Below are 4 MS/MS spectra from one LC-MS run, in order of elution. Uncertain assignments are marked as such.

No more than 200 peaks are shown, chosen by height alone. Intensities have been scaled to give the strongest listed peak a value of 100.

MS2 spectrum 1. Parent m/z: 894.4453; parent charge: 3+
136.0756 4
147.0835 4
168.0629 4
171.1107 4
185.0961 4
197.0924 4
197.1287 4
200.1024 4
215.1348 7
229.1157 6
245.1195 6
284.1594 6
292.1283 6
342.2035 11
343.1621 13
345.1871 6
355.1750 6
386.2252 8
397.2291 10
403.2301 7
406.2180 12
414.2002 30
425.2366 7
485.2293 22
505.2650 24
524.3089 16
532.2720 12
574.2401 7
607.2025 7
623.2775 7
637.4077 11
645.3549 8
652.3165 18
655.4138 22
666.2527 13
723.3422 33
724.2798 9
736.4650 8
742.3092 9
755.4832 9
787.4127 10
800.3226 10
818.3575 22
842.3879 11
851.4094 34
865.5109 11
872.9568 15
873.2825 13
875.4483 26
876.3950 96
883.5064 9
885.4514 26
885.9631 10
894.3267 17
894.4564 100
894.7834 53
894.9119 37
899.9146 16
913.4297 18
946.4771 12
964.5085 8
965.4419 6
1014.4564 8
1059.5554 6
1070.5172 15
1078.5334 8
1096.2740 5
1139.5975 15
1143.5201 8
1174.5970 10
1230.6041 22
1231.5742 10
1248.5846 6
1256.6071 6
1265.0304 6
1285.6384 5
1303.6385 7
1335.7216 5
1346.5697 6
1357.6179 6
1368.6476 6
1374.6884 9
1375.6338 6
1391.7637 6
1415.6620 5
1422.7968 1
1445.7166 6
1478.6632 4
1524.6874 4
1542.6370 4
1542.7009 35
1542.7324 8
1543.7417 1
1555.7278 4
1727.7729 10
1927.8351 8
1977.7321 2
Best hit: ELVSILVEAGQPVSS[Phospho]QLQAM[Oxidation]VGSSR
Estimated probability: 65%
Also possible: ELVSILVEAGQPVS[Phospho]SQLQAM[Oxidation]VGSSR [35%]
The fragments leave the site open.
Ion assignments, assuming the first: {"1542.7009": "y14", "851.4094": "y8", "723.3422": "y7", "505.2650": "y5", "655.4138": "b6", "652.3165": "y6", "899.9146": "y17^2", "524.3089": "b5-H2O", "1070.5172": "y20^2", "946.4771": "y9-H2O", "342.2035": "b3", "865.5109": "b8-H2O", "787.4127": "y8-CH4SO", "1727.7729": "y16", "883.5064": "b8", "964.5085": "y9", "736.4650": "b7-H2O", "1927.8351": "y18", "215.1348": "a2", "284.1594": "internal PVS", "1248.5846": "y12-H3PO4", "1346.5697": "y12", "1524.6874": "y14-H2O", "1422.7968": "b14"}

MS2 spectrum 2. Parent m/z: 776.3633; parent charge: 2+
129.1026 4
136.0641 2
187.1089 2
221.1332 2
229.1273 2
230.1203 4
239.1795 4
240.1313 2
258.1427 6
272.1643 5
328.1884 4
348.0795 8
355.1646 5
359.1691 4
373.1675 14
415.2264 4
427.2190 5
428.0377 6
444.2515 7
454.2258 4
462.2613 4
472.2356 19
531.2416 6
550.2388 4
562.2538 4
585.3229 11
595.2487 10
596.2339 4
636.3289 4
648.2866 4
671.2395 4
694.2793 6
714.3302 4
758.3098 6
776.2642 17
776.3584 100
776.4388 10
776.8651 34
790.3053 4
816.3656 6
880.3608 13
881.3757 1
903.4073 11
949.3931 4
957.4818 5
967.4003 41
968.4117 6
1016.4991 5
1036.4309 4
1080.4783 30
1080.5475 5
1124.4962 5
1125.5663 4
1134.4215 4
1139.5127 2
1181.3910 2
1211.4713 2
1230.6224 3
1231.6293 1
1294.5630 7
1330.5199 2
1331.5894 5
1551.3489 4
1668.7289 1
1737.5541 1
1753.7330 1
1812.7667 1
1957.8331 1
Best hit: SGIDVISGEVGDM[Oxidation]EK
Estimated probability: 90%
PTMs: oxidation on M13
Ion assignments: {"776.3584": "p^2", "967.4003": "y9", "776.8651": "p^2+i", "1080.4783": "y10", "472.2356": "b5", "373.1675": "b4", "880.3608": "y8", "585.3229": "b6", "1294.5630": "y12", "968.4117": "y9+i", "258.1427": "b3", "816.3656": "y8-CH4SO", "355.1646": "b4-H2O", "957.4818": "b10", "129.1026": "y1-H2O", "454.2258": "b5-H2O", "949.3931": "y9-H2O", "240.1313": "b3-H2O"}

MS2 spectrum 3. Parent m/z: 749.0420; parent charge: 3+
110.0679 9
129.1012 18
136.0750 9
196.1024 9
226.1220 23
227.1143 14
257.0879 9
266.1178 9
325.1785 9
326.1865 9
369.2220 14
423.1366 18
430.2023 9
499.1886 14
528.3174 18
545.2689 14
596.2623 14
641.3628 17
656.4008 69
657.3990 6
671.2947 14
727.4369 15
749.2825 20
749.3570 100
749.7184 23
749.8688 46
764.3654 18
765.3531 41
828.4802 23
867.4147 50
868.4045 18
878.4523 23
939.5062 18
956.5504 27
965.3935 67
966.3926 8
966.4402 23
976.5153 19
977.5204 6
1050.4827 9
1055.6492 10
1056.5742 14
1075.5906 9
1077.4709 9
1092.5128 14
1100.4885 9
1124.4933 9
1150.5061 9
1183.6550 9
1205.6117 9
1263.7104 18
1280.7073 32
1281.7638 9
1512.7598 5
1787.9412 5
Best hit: AESS[Phospho]KGEPVPQVQTAPEGLLK
Estimated probability: 80%
Also possible: AES[Phospho]SKGEPVPQVQTAPEGLLK [10%]
The fragments leave the site open.
Ion assignments, assuming the first: {"656.4008": "y6", "965.3935": "b9", "867.4147": "b9-H3PO4", "1280.7073": "y12", "956.5504": "y9", "828.4802": "y8", "129.1012": "y1-H2O", "528.3174": "y10^2", "939.5062": "y9-NH3", "1263.7104": "y12-NH3", "727.4369": "y7", "671.2947": "b7-H3PO4", "1092.5128": "b11-H3PO4", "1183.6550": "y11", "966.3926": "b9+i", "657.3990": "y6+i"}

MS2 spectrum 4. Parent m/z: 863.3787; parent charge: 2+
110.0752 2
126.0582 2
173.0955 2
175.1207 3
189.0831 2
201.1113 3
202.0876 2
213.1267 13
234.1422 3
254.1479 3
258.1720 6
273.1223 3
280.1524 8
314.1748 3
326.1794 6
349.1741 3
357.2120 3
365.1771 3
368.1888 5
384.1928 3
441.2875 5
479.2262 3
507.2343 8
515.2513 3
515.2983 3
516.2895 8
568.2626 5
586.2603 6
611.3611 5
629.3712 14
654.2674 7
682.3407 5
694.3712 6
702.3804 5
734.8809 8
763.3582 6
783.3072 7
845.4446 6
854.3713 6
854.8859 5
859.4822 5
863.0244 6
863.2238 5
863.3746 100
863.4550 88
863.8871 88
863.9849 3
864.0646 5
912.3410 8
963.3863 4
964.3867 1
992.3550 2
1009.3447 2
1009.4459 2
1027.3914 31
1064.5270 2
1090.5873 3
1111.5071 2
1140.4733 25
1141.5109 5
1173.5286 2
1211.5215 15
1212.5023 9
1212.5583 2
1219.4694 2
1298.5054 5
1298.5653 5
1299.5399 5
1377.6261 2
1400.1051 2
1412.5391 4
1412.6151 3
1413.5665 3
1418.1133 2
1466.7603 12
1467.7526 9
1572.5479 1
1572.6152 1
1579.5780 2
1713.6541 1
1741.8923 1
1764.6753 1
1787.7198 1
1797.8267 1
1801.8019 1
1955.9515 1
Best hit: EALNSAIDEEM[Oxidation]SADSK
Estimated probability: 99%
PTMs: oxidation on M11
Ion assignments: {"863.3746": "p^2", "1027.3914": "y9", "1140.4733": "y10", "1211.5215": "y11", "507.2343": "y5", "783.3072": "y7", "654.2674": "y6", "854.3713": "p-H2O^2", "1298.5653": "y12", "568.2626": "b6-H2O", "682.3407": "b7-NH3", "963.3863": "y9-CH4SO", "1412.6151": "y13", "234.1422": "y2", "273.1223": "internal NSA", "314.1748": "b3", "349.1741": "y3", "515.2513": "b5", "173.0955": "a2", "964.3867": "y9-CH4SO+i"}

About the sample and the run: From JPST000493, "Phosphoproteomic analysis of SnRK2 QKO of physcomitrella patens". Conditions of this sample: organism: Physcomitrella patens. Cleavage enzyme: trypsin. The mass spectrometer was TripleTOF 5600.